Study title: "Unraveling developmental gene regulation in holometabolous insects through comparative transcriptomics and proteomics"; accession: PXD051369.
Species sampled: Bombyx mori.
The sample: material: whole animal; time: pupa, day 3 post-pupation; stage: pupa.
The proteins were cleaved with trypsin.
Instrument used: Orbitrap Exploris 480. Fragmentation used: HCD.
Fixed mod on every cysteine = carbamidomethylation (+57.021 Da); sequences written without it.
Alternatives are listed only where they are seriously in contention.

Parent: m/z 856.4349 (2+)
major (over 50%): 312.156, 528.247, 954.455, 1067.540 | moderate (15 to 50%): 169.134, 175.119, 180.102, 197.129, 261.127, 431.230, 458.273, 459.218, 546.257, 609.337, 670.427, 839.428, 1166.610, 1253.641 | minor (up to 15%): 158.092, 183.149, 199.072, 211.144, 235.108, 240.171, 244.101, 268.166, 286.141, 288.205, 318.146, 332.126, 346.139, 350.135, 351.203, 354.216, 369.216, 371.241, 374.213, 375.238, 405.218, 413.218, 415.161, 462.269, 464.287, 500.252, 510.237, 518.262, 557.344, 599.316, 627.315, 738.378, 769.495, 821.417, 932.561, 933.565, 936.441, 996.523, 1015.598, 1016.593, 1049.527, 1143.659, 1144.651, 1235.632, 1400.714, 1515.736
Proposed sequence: [+26.0157]-LGDFSVIDTEFSSIR, 0.90
Mods: an acetaldehyde adduct on the N-terminus
Theoretical neutral mass: 1710.8465 Da
Error: +5.1 ppm
Matched intensity: 68%
Bonds covered: 13 of 14
Observed mass: 1710.855 Da
Order not shown by the fragments: L1-G2
Fragment assignments: 175.119 = y1, 288.205 = y2, 375.238 = y3, 462.269 = y4, 609.337 = y5, 738.378 = y6, 839.428 = y7, 954.455 = y8, 1067.540 = y9, 1166.610 = y10, 1253.641 = y11, 1400.714 = y12, 1515.736 = y13, 197.129 = b2, 312.156 = b3, 546.257 = b5, 158.092 = y1-NH3, 821.417 = y7-H2O, 936.441 = y8-H2O, 1049.527 = y9-H2O, 1235.632 = y11-H2O, 528.247 = b5-H2O, 169.134 = a2, 518.262 = a5, 235.108 = int(FS), 332.126 = int(DFS-H2O), 350.135 = int(DFS)